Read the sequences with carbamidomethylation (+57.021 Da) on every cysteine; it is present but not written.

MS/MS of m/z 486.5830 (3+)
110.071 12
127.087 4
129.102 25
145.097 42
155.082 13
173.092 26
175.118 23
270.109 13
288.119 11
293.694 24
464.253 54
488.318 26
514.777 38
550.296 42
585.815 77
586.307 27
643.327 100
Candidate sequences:
- ATDAATPEDAALRR, 0.99
Mods: none
Elemental formula: C59H100N20O23
Explained intensity: 83%
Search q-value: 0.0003
From protein: Endoribonuclease YbeY (ybeY, Q88DN6)
Protein positions: 9-22
Measured neutral mass: 1456.727 Da
Annotation:
110.071 12 ?
127.087 4 ?
129.102 25 ?
145.097 42 a2
155.082 13 b2-H2O
173.092 26 b2
175.118 23 y1
270.109 13 b3-H2O
288.119 11 b3
293.694 24 y5++
464.253 54 y8++
488.318 26 ?
514.777 38 y9++
550.296 42 y10++
585.815 77 y11++
586.307 27 ?
643.327 100 y12++

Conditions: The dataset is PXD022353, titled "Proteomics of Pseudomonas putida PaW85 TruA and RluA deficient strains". Origin (species): Pseudomonas putida KT2440. Digestion of the proteins employed trypsin. MS used: LTQ Orbitrap XL.